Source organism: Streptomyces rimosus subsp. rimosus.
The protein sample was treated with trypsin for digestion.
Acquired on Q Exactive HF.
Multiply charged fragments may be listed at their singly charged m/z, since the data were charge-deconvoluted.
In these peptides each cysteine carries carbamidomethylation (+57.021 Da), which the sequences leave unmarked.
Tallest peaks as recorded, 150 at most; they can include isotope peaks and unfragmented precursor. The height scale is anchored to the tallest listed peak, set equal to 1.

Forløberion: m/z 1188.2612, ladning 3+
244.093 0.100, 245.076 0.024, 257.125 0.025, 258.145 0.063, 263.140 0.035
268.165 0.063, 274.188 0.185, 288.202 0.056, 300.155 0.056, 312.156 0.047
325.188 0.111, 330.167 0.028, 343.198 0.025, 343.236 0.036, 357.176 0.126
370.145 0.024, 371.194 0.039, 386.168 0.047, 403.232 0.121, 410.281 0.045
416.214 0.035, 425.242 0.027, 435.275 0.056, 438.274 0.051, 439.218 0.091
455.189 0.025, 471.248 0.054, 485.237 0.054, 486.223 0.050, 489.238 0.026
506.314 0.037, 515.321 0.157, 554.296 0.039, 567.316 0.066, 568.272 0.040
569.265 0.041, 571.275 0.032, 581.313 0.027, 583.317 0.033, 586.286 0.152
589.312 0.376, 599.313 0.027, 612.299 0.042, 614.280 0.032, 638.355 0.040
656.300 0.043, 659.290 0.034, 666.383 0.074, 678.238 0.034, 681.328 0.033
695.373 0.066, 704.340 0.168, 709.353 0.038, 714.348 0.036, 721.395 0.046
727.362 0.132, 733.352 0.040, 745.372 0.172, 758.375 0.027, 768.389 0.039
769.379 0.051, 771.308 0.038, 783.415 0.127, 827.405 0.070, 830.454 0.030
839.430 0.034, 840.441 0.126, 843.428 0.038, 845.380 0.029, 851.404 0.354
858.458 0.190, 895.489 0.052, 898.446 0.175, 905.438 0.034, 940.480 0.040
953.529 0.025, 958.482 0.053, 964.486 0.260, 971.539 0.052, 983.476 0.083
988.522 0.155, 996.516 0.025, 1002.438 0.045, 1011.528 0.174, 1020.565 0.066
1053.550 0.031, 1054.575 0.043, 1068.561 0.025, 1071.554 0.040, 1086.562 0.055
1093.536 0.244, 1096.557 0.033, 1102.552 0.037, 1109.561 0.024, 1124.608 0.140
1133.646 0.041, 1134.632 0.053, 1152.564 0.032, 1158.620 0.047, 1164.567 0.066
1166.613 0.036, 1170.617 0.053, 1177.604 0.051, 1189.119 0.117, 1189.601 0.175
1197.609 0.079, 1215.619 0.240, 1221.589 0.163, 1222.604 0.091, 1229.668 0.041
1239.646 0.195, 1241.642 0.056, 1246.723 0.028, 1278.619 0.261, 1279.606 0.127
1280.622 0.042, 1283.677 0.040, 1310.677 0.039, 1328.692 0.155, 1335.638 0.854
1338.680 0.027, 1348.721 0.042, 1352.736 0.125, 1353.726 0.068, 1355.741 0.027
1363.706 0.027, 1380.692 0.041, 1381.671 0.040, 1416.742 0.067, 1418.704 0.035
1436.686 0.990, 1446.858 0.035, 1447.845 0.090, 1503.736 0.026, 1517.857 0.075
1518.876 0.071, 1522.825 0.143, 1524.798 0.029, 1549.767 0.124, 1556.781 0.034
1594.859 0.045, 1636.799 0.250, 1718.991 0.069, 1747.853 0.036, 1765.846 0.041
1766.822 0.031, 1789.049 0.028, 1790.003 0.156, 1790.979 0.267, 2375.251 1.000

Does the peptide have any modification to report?
No, none.

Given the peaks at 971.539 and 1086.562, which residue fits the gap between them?
With a residue mass of 115.027, aspartate (D) matches the gap of 115.023.

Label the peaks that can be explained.
274.188: y2 +VR
403.232: y3 +E
589.312: y4 +W
704.340: y5 +D
851.404: y6 +F
964.486: y7 +I
1093.536: y8 +E
1164.567: y9 +A
1221.589: y10 +G
1278.619: y11 +G
1335.638: y12 +G
1436.686: y13 +T
1549.767: y14 +L
1636.799: y15 +S
1765.846: y16 +E
1102.552: y31^3+
258.145: b3 +ISG
745.372: b8
858.458: b9 +I
971.539: b10 +L
1086.562: b11 +D
1215.619: b12 +E
1328.692: b13 +L
1747.853: y16-H2O
727.362: b8-H2O
840.441: b9-H2O
953.529: b10-H2O
1068.561: b11-H2O
1197.609: b12-H2O
1310.677: b13-H2O
244.093: int DAG
245.076: int DE
300.155: int IDA
312.156: int SEI-H2O
330.167: int SEI
357.176: int IDAG
371.194: int AGLE
471.248: int EILD

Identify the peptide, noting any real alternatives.
ISGLSASEILDELIDAGLESLTGGGAEIFDWEVR [99%]